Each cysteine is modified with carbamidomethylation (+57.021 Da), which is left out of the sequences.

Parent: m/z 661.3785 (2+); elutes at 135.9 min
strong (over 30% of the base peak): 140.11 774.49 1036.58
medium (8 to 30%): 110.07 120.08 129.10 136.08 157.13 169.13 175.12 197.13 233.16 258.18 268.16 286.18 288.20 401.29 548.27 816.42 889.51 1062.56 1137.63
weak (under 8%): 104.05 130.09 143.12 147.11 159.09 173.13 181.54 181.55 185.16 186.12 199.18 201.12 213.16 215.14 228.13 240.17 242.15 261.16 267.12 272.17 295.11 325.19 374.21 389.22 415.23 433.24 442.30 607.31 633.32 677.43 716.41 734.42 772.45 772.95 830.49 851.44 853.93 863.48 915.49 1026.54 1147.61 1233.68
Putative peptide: K(prop)TFDPYIIIR (confidence 0.90)
Chemical formula: C64H100N14O16
Theoretical neutral mass: 1320.7442 Da
Backbone bonds with an ion: 8 of 9
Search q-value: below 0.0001
Residues the ladder does not order: Y6-I7
Fragment annotation: 774.49 y6, 1036.58 y8, 258.18 a2, 286.18 b2, 175.12 y1, 1137.63 y9, 120.08 imm. F, 889.51 y7, 157.13 a1, 136.08 imm. Y, 288.20 y2, 548.27 b4, 401.29 y3, 268.16 b2-H2O, 433.24 b3, 415.23 b3-H2O, 677.43 y5, 374.21 internal PYI

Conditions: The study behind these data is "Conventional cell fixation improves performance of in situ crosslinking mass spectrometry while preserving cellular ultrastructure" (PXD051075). The study covers Escherichia coli and Homo sapiens. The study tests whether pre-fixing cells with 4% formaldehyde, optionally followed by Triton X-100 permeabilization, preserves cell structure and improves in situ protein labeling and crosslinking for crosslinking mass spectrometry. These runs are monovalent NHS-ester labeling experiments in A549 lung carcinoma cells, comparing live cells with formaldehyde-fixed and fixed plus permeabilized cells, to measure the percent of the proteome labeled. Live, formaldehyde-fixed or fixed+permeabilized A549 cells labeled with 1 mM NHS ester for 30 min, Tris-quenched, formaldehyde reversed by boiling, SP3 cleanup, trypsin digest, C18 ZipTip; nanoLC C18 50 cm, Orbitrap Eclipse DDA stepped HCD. Conditions of this sample: strain: A549; material: cells; treatment: 4% formaldehyde fixation; dose: 1 mM labeling reagent; time: 30 min labeling; medium: Ham's F-12K with 10% FBS. Enzymatic digestion was performed using trypsin. Data were collected with HCD fragmentation on Orbitrap Eclipse.